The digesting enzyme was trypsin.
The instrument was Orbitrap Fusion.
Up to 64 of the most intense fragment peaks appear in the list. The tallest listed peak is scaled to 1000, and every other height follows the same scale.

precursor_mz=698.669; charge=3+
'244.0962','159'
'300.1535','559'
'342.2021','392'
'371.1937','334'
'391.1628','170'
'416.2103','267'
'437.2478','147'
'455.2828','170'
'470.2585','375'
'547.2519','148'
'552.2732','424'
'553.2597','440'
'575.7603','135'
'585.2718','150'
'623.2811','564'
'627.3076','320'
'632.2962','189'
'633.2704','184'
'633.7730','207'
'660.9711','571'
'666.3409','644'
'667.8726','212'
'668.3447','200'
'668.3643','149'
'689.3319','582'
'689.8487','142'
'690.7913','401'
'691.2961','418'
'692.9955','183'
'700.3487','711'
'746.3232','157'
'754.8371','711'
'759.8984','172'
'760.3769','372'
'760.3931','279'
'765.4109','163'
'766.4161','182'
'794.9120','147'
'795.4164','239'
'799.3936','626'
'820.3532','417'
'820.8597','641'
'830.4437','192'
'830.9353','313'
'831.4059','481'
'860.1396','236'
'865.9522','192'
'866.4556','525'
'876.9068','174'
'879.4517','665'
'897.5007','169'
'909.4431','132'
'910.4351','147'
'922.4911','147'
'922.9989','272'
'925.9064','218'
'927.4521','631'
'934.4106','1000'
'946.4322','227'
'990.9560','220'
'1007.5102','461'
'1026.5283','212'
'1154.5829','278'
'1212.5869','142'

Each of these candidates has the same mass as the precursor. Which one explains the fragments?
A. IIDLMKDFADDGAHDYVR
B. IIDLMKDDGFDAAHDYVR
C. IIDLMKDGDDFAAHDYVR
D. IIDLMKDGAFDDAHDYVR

Select B (IIDLMKDDGFDAAHDYVR). b and y ions matched to peaks: 13 for A, 19 for B, 17 for C and 13 for D.

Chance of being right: 0.99
Peak labels:
- y16^2, 934.4106
- y13^2, 754.8371
- b15-NH3^2, 820.8597
- b8-NH3, 927.4521
- y5, 689.3319
- y17^3, 660.9711
- y16^3, 623.2811
- y7, 831.4059
- y4, 552.2732
- y12^2+i, 691.2961
- y14^2, 820.3532
- y12^2, 690.7913
- b3, 342.2021
- y6, 760.3769
- y7^2, 416.2103
- y8, 946.4322
- y17^2, 990.9560
- y16-NH3^2, 925.9064
- y11^2+i, 633.7730
- b11^2, 632.2962
- y11^2, 633.2704
- prec-NH3^3, 692.9955
- y15^2, 876.9068
- b4, 455.2828
- y13-NH3^2, 746.3232
- y9^2, 547.2519
- y3, 437.2478
- y10^2, 575.7603